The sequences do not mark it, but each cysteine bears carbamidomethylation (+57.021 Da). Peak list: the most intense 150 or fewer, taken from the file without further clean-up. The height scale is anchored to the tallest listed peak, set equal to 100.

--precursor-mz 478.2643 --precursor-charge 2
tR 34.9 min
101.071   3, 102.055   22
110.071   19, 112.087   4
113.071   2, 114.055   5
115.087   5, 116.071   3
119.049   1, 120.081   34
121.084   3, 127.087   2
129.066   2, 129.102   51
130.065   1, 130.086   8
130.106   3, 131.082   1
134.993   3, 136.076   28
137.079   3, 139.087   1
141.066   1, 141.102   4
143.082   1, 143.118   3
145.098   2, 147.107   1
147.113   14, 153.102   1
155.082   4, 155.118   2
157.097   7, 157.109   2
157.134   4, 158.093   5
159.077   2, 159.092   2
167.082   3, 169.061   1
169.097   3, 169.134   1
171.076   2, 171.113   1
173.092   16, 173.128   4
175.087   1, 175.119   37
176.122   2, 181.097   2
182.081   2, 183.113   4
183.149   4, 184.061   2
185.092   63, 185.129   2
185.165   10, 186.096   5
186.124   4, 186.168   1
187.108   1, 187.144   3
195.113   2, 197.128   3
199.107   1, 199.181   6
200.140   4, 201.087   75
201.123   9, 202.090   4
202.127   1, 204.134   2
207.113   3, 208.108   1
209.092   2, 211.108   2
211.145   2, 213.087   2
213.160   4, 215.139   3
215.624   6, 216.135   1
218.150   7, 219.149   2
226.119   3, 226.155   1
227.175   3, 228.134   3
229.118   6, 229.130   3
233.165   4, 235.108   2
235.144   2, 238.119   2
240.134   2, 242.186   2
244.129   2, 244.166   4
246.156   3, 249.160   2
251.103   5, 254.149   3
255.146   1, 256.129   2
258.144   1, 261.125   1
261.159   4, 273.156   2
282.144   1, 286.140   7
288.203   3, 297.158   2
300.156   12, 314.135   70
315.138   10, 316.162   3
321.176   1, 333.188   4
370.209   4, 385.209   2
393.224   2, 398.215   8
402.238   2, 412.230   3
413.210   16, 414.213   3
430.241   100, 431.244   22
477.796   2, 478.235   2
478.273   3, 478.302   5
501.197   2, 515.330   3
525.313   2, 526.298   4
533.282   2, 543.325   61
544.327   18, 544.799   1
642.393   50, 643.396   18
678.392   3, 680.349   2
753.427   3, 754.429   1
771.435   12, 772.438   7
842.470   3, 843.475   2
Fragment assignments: y1 175.119; y2 246.156; y3 333.188; y4 430.241; y4²⁺ 215.624; y5 543.325; y6 642.393; y7 771.435; y8 842.470; b1 114.055; b2 185.092; b3 314.135; y1-H2O 157.109; y1-NH3 158.093; y2-NH3 229.130; y3-NH3 316.162; y4-H2O 412.230; y4-NH3²⁺ 207.113; y5-H2O 525.313; y5-NH3 526.298; y7-H2O 753.427; b2-H2O 167.082; a2 157.097; a3 286.140; internal SA-CO 131.082; internal SA-H2O 141.066; internal SA 159.077; internal AE-CO 173.092; internal LP-CO 183.149; internal VL-CO 185.165; internal AE 201.087; internal EV-CO 201.123; internal EV-H2O 211.108; internal LP 211.145; internal VL 213.160; internal EV 229.118; internal PSA-H2O 238.119; internal PSA 256.129; internal AEV-H2O 282.144; internal AEV 300.156; imm E 102.055; imm R-NH3 112.087; y1 iso1 176.122; b2 iso1 186.096; internal VL-CO iso1 186.168; internal AE iso1 202.090; internal EV-CO iso1 202.127; b3 iso1 315.138; y4 iso1 431.244; y5 iso1 544.327; y6 iso1 643.396; y7-H2O iso1 754.429; y7 iso1 772.438; y8 iso1 843.475
Putative IDs:
  [+42.0106]-AAEVLPSAR 99%
Calculated mass: 954.5134 Da; Mass error: +0.6 ppm; Share of listed intensity explained: 65%; Cleavages seen: 8 of 8; Source protein: DNA-directed RNA polymerase I subunit RPA49 (POLR1E, Q9GZS1); Protein positions: 2-10; Species: Homo sapiens; Observed mass: 954.514 Da; Order not fixed by the main ion series: none

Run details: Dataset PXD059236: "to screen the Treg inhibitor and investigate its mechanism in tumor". Sample organism: Homo sapiens. Sample details: strain: HEK293T expressing RUNX1-Clu-Myc; genotype: overexpression of RUNX1-Clu-Myc; treatment: MG132 then Lanatoside C; dose: MG132 5 µM; time: MG132 1 h, then Lanatoside C 6 h. Proteolytic enzyme: trypsin. Tandem mass spectra were obtained on Orbitrap Fusion Lumos by means of HCD fragmentation.